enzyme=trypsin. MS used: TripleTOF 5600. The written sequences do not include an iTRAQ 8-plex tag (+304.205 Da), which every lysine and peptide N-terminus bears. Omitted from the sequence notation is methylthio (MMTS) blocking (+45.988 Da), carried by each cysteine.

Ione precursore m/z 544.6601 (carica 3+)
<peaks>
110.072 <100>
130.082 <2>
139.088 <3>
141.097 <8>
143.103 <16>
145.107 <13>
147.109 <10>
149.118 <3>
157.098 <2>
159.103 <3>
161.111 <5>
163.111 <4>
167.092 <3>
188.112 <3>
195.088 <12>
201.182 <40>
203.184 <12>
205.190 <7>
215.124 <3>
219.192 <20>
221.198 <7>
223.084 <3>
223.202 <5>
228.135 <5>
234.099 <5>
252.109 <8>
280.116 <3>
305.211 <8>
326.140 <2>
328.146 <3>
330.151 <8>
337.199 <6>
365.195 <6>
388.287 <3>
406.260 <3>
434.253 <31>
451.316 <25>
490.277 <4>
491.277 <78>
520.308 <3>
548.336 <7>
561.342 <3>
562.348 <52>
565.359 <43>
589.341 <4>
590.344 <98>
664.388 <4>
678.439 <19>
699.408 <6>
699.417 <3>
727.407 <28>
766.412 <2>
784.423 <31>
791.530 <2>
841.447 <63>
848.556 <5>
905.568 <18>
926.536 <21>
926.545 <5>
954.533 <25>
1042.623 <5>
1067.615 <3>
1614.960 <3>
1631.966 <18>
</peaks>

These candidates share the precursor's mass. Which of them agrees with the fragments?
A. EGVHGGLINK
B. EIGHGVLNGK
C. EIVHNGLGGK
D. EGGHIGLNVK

Candidate A: EGVHGGLINK. Matching the b and y ions to the spectrum gives 15 for A, 2 for B, 6 for C and 3 for D.

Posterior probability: 99%
Identified fragments: 110.07 immonium H; 157.10 int. GV; 167.09 int. HG-CO; 195.09 int. HG; 228.14 int. IN; 252.11 int. HGG; 305.21 tag ion; 365.20 int. HGGL; 406.26 a1; 434.25 b1; 451.32 y1; 491.28 b2; 548.34 y2-NH3; 562.35 a3; 565.36 y2; 590.34 b3; 678.44 y3; 699.41 a4; 727.41 b4; 766.41 b5-H2O; 784.42 b5; 791.53 y4; 841.45 b6; 848.56 y5; 905.57 y6; 926.54 a7; 954.53 b7; 1042.62 y7; 1067.62 b8; 1631.97 prec